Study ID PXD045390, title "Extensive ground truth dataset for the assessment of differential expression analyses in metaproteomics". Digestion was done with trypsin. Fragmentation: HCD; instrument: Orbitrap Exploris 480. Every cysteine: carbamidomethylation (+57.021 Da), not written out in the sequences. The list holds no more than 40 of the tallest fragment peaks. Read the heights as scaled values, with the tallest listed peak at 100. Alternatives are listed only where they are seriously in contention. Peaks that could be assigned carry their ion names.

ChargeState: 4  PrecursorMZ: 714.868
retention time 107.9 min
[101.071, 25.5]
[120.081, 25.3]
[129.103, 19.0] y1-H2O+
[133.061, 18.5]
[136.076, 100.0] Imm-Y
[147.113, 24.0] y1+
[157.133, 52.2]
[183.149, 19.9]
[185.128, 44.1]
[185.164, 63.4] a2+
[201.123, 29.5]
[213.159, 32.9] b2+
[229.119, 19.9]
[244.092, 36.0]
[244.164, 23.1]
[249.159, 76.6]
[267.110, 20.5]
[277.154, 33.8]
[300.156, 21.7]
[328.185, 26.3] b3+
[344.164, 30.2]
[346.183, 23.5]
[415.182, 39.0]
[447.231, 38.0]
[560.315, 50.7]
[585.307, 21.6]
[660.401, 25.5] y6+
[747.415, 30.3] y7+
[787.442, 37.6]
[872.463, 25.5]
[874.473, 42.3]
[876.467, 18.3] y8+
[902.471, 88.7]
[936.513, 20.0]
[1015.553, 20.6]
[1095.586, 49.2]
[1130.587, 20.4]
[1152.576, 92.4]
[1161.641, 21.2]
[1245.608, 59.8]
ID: LVDIAPEGLNHVLYTNSGSESVETALK (60%)
Precursor neutral mass: 2855.443 Da
Further peaks fit a co-eluting peptide: ALDDIDNLLTGNR/2 at m/z 715.37, with 185.13 [b2+], 300.16 [b3+], 346.18 [y3+], 415.18 [b4+], 447.23 [y4+], 560.32 [y5+], 787.44 [y7+], 902.47 [y8+], 1015.55 [y9+], 1245.61 [y11+]